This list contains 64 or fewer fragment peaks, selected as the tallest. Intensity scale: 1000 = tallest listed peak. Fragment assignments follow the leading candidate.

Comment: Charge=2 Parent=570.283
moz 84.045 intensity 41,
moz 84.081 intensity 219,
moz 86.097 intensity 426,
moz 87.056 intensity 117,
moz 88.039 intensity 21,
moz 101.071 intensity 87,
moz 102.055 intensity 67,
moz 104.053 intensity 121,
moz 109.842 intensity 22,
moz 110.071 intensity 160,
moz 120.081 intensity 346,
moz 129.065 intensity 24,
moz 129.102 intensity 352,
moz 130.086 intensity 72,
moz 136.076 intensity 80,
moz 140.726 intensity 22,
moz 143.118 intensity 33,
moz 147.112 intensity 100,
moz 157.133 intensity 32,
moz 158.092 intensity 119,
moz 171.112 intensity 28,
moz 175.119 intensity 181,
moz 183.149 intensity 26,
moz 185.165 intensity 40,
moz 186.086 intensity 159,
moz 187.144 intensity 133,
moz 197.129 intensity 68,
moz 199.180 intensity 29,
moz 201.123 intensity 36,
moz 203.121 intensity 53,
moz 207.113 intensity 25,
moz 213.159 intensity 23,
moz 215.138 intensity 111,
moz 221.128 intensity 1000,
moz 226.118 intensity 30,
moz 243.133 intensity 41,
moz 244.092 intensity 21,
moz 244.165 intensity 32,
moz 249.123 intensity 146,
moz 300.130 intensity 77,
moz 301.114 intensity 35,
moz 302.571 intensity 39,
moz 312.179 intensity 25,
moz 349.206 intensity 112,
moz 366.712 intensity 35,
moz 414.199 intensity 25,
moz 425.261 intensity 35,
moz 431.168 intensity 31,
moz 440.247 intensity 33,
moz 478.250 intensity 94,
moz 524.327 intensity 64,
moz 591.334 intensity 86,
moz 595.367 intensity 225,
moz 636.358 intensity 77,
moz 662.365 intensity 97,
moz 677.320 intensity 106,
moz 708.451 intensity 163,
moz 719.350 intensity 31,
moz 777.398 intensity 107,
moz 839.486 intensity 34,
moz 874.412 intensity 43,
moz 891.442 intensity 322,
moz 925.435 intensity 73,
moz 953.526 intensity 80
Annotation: none made
Assignment: none found
Measured neutral mass: 1138.551 Da

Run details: Digested with trypsin. Measurements were performed with Q Exactive HF as the instrument.